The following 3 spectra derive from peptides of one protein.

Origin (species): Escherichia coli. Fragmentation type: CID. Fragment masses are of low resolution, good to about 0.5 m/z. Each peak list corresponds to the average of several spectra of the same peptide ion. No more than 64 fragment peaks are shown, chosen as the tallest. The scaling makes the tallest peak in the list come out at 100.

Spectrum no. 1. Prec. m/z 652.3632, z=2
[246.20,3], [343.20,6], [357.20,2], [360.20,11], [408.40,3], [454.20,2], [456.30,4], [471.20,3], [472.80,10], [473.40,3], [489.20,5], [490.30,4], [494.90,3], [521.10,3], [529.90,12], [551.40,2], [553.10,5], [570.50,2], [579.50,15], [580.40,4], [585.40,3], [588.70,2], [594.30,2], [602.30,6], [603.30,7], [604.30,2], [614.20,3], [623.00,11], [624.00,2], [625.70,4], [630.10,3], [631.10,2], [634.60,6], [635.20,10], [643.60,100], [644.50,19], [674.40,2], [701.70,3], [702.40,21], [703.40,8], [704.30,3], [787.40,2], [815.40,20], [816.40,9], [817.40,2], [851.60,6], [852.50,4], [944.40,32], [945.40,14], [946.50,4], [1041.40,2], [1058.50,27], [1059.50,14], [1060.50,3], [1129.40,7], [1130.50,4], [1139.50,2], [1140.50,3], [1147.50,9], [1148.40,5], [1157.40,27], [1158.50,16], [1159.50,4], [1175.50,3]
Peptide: RPAMFVLENVK (confidence 0.99)
Assigned peaks: 246.20 (y2), 343.20 (y3-NH3), 360.20 (y3), 456.30 (b4), 471.20 (y4-H2O), 472.80 (b8^2), 489.20 (y4), 529.90 (b9^2), 579.50 (b10^2), 602.30 (y5), 603.30 (b5), 604.30 (b5 M+1), 643.60 (precursor-H2O^2), 702.40 (b6), 703.40 (b6 M+1), 787.40 (a7), 815.40 (b7), 816.40 (b7 M+1), 944.40 (b8), 945.40 (b8 M+1), 1041.40 (b9-NH3), 1058.50 (b9), 1059.50 (b9 M+1), 1139.50 (b10-H2O), 1140.50 (b10-NH3), 1147.50 (y10), 1148.40 (y10 M+1)

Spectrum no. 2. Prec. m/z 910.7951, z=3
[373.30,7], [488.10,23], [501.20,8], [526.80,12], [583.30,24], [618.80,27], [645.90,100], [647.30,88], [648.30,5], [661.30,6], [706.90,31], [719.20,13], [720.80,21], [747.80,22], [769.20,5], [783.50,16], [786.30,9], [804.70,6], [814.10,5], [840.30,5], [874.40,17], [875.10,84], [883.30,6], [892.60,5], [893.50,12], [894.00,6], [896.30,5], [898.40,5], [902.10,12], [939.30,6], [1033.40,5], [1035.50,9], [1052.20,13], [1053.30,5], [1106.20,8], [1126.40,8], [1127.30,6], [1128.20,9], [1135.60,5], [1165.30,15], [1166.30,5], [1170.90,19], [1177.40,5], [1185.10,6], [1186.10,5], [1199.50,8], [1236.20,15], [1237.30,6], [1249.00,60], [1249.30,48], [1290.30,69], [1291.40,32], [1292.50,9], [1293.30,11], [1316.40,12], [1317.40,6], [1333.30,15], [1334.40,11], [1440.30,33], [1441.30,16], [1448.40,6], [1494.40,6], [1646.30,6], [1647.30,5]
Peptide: Q[Gln->pyro-Glu]HIPEHDVLLAGFPC[Carbamidomethyl]QPFSLAGVSK (confidence 0.99)
Assigned peaks: 526.80 (b9^2), 583.30 (b10^2), 618.80 (b11^2), 645.90 (y12^2), 647.30 (b12^2), 661.30 (y7), 706.90 (b6-H2O), 719.20 (y13^2), 720.80 (b13^2), 747.80 (y14^2), 769.20 (b14^2), 783.50 (y15^2), 896.30 (y17^2), 939.30 (b8), 1033.40 (y10), 1035.50 (b18^2), 1052.20 (b9), 1053.30 (b9 M+1), 1126.40 (b20-H2O^2), 1135.60 (b20^2), 1165.30 (b10), 1166.30 (b10 M+1), 1170.90 (b21^2), 1185.10 (y22^2), 1199.50 (b22^2), 1236.20 (b11), 1237.30 (b11 M+1), 1249.00 (b23^2), 1290.30 (y12), 1291.40 (y12 M+1), 1293.30 (b12), 1440.30 (b13), 1441.30 (b13 M+1), 1494.40 (y14)

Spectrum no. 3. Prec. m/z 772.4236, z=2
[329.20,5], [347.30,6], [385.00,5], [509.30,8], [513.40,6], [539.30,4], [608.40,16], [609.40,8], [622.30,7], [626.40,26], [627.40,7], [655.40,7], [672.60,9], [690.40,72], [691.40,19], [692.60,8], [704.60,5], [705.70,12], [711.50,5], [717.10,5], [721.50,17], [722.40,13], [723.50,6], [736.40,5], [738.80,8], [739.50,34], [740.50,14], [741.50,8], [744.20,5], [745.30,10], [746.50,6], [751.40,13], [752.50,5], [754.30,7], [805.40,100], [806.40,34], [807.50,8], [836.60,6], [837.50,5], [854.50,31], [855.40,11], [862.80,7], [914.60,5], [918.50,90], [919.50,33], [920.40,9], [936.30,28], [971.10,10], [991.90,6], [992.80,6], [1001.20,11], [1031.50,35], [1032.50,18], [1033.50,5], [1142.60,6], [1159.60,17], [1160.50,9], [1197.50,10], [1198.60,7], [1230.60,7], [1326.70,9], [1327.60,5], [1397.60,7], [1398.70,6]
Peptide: VTLAQLLDPM[Oxidation]VEAK (confidence 0.99)
Assigned peaks: 329.20 (y3-H2O), 347.30 (y3), 513.40 (b5), 608.40 (b6-H2O), 626.40 (b6), 627.40 (b6 M+1), 672.60 (y12^2), 690.40 (y6), 691.40 (y6 M+1), 711.50 (a7), 721.50 (b7-H2O), 739.50 (b7), 740.50 (b7 M+1), 805.40 (y7), 806.40 (y7 M+1), 836.60 (b8-H2O), 854.50 (b8), 855.40 (b8 M+1), 918.50 (y8), 919.50 (y8 M+1), 1031.50 (y9), 1032.50 (y9 M+1), 1142.60 (y10-NH3), 1159.60 (y10), 1160.50 (y10 M+1), 1230.60 (y11), 1326.70 (b12), 1327.60 (b12 M+1), 1397.60 (b13), 1398.70 (b13 M+1)

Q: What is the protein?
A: DNA-cytosine methyltransferase (dcm, P0AED9).

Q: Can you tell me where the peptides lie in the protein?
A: QHIPEHDVLLAGFPCQPFSLAGVSK (163-187), RPAMFVLENVK (217-227), VTLAQLLDPMVEAK (308-321).

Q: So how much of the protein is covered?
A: 50 of its 472 residues (11%).